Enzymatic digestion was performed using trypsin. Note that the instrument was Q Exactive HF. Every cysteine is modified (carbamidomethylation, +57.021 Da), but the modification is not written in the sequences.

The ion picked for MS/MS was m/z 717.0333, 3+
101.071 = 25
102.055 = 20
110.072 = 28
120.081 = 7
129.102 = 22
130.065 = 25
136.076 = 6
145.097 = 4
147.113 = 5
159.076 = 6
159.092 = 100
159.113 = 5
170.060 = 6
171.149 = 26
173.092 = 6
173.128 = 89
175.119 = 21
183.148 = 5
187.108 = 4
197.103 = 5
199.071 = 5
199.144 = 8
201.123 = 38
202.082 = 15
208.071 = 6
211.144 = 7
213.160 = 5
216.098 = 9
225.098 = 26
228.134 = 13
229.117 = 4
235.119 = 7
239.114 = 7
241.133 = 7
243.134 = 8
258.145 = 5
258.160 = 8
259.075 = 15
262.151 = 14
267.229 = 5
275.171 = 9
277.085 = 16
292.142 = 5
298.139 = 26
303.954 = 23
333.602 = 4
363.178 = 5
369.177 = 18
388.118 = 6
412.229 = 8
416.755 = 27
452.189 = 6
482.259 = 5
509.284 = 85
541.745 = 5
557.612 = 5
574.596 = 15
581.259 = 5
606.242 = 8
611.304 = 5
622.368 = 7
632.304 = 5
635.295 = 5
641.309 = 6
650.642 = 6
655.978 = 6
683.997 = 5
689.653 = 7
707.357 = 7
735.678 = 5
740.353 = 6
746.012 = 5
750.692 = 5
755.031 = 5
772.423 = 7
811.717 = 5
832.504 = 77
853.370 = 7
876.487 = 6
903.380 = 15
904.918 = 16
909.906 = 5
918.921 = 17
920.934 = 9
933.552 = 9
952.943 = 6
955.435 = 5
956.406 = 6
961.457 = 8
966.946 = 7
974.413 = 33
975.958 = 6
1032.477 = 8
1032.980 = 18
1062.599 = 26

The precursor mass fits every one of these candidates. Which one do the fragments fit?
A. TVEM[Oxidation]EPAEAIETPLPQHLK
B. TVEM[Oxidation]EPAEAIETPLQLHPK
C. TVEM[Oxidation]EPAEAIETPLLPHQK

The answer is TVEM[Oxidation]EPAEAIETPLLPHQK, option C. Totals of matched b and y ions: 11 for A, 11 for B and 14 for C.

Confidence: 99%
Matched peaks: Imm-Q 101.07 | Imm-E 102.06 | Imm-H 110.07 | y1-H2O 129.10 | y1 147.11 | a2 173.13 | b2 201.12 | y2-NH3 258.15 | y2 275.17 | internal EPA 298.14 | internal PHQ 363.18 | internal PAEA 369.18 | y3 412.23 | y7++ 416.76 | internal PAEAI 482.26 | y4 509.28 | b5 606.24 | internal PAEAIE 611.30 | y5 622.37 | y14++ 772.42 | y7 832.50 | b8 903.38 | y8 933.55 | b9-H2O 956.41 | b9 974.41 | y9 1062.60